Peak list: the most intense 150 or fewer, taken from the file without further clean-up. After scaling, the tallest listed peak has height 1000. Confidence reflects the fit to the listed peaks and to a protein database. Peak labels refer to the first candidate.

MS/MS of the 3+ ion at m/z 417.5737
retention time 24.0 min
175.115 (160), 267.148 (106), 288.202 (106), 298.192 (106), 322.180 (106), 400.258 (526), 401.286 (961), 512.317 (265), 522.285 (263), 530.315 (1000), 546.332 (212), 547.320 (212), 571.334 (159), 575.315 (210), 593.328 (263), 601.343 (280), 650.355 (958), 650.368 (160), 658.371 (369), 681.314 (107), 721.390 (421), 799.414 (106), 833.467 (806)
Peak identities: y1 +R (175.115) | y2 +I (288.202) | y3 +I (401.286) | y4 +E (530.315) | y5 +A (601.343) | y6 +G (658.371) | b3 +LHA (322.180) | b5 +LS (522.285) | b6 +A (593.328) | b7 +G (650.368) | b8 +A (721.390) | y4-H2O (512.317) | y8-NH3 (799.414) | b6-H2O (575.315)
First choice: LHALSAGAEIIR, probability 99%
PTMs: none | Formula: C55H95N17O16 | Precursor error: -12.0 ppm | Intensity explained: 59% | Bonds covered: 8 of 11 | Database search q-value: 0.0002 | Neutral mass: 1249.699 Da | Order taken from the database: L1-A3, L4-S5

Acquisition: Derived from Klebsiella pneumoniae subsp. pneumoniae KP5-1. Digest: trypsin. MS/MS acquired on TripleTOF 5600.